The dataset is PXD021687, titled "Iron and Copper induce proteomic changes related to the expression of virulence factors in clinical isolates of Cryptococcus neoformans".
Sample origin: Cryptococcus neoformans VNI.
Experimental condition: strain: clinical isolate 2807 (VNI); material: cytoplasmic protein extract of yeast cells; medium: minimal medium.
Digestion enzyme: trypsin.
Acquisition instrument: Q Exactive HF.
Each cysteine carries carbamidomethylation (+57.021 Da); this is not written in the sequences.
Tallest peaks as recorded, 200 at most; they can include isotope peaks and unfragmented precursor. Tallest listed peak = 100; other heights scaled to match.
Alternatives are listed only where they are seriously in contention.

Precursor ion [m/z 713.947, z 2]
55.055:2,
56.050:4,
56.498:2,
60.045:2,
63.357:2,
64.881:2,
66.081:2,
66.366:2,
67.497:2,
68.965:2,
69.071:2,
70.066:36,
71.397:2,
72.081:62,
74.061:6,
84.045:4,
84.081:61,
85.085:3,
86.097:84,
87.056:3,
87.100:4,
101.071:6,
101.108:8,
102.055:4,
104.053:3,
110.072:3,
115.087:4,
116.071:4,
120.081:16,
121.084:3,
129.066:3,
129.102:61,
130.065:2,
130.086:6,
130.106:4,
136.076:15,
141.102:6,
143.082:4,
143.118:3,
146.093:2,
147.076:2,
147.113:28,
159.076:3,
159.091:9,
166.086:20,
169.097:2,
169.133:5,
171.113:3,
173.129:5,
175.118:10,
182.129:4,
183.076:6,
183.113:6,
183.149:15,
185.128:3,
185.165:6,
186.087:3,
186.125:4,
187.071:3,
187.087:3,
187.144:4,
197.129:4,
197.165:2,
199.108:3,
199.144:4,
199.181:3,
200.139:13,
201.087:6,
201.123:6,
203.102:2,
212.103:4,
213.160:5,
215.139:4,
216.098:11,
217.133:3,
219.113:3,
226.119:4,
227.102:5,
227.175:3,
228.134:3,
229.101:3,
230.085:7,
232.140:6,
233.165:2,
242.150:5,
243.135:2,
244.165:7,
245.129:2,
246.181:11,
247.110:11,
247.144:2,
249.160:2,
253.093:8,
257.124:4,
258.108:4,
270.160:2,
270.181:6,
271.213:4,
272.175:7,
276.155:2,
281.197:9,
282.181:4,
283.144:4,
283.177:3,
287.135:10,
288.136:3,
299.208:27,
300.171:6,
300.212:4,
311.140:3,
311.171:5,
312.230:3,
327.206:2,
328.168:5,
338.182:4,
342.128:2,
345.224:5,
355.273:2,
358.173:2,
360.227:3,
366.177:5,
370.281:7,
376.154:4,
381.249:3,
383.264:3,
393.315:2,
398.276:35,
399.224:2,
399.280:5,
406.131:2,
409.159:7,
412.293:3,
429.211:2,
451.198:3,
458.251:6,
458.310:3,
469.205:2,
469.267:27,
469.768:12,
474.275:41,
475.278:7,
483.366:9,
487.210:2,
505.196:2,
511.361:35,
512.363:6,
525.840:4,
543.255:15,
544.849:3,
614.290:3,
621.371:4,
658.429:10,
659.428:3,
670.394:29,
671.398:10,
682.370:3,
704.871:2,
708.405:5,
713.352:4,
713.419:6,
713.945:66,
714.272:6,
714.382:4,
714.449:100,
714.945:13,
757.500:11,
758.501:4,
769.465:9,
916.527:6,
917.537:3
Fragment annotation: 147.11 = y1 +K; 246.18 = y2 +V; 474.28 = y4 +PM; 670.39 = y6 +PV; 769.47 = y7 +V; 916.53 = y8 +F; 200.14 = b2 +KA; 299.21 = b3 +V; 398.28 = b4 +V; 511.36 = b5 +I; 658.43 = b6 +F; 757.50 = b7 +V; 525.84 = b10²⁺ +PVP; 129.10 = y1-H2O; 130.09 = y1-NH3; 182.13 = b2-H2O; 183.11 = b2-NH3; 281.20 = b3-H2O; 282.18 = b3-NH3; 381.25 = b4-NH3; 101.11 = a1; 271.21 = a3; 370.28 = a4; 483.37 = a5; 713.95 = parent²⁺; 143.12 = internal AV-CO; 169.13 = internal VP-CO; 171.11 = internal AV; 185.17 = internal VI-CO; 197.13 = internal VP; 199.14 = internal VV; 213.16 = internal VI; 229.10 = internal PM; 247.14 = internal FV; 270.18 = internal AVV; 312.23 = internal VVI; 328.17 = internal VPM; 360.23 = internal VIF; 383.26 = internal AVVI; 70.07 = immonium P; 72.08 = immonium V; 84.08 = immonium K-NH3; 86.10 = immonium L/I; 104.05 = immonium M; 120.08 = immonium F; 85.09 = immonium K-NH3 13C; 87.10 = immonium L/I 13C; 121.08 = immonium F 13C; 130.11 = y1-H2O 13C; 300.21 = b3 13C; 399.28 = b4 13C; 475.28 = y4 13C; 512.36 = b5 13C; 659.43 = b6 13C; 671.40 = y6 13C; 714.45 = parent²⁺ 13C; 714.95 = parent²⁺ 13C2; 758.50 = b7 13C; 917.54 = y8 13C
Match: KAVVIFVPVPMVK
Reliability: very high
Other possibilities: nothing close
Chemical formula: C70H119N15O14S
Cleavages seen: 10 of 12
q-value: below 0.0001
Source protein: 40S ribosomal protein S7 (CNAG_04445, J9VZI7)
Protein positions: 62-74
Organism: Cryptococcus neoformans
Neutral mass: 1425.879 Da
Order taken from the database: K1-A2, P8-V9